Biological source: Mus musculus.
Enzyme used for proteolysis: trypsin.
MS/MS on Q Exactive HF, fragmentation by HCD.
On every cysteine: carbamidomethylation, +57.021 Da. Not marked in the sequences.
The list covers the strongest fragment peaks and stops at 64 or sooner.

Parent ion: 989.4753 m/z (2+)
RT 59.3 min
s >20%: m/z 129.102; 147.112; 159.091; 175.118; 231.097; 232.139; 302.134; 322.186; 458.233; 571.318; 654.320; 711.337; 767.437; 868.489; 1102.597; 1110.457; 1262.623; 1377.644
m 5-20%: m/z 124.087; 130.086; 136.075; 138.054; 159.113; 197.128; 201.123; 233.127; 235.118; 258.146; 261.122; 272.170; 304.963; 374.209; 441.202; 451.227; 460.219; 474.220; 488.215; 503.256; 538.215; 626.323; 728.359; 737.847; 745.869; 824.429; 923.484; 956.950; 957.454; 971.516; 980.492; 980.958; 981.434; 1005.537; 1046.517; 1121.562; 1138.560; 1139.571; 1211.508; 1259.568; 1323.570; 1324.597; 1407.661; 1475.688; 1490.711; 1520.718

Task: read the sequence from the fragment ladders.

Precursor (2+) at m/z 989.4753: neutral mass 1976.936 Da.

Reading from the C-terminal end, the y series starts at water plus a proton (19.018):
y1 175.118: +156.100 = R
y2 232.139: +57.021 = G
y4 458.233: +226.094 = a gap that fits E + P (order open)
y5 571.318: +113.085 = L/I
y7 767.437: +196.119 = a gap that fits P + V (order open)
y8 868.489: +101.052 = T
y9 1005.537: +137.048 = H
y10 1102.597: +97.060 = P
y11 1262.623: +160.026 = C(+57.02)
y12 1377.644: +115.021 = D
From the end of the y ladder to the whole peptide (MH+): 600.30 = an unassigned stretch

b ladder (N-terminus first), start = proton (1.007):
b2 231.097: +230.090 = a gap that fits E + T, or M + V (order open)
b3 302.134: +71.037 = A
b4 488.215: +186.081 = W
b 1110.457: +622.242 = an unassigned stretch
b 1211.508: +101.051 = T
b 1520.718: +309.210 = an unassigned stretch

Across the two ladders, b 488.215 to the complement of y 1377.644: 113.09 = L/I

These singly charged ions give only part of the sequence: (230.090 Da)AWLDCPHT(196.119 Da)L(226.094 Da)GR. L stands for leucine or isoleucine, which have the same mass.

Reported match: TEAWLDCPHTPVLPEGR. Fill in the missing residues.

- TE: calculated 230.090, observed 230.090
- PV: calculated 196.121, observed 196.119
- PE: calculated 226.095, observed 226.094
Total: 1976.941 Da calculated, 1976.936 Da from the precursor.

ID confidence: 0.99
Labelled peaks:
- 159.091: immonium W
- 175.118: y(1)+
- 197.128: int. PV
- 231.097: b(2)+
- 232.139: y(2)+
- 235.118: int. PH
- 302.134: b(3)+
- 441.202: y(4)-NH3+
- 458.233: y(4)+
- 460.219: a(4)+
- 488.215: b(4)+
- 571.318: y(5)+
- 745.869: y(13)++
- 767.437: y(7)+
- 868.489: y(8)+
- 980.958: precursor-NH3++
- 1005.537: y(9)+
- 1102.597: y(10)+
- 1110.457: b(9)+
- 1211.508: b(10)+
- 1262.623: y(11)+
- 1377.644: y(12)+
- 1520.718: b(13)+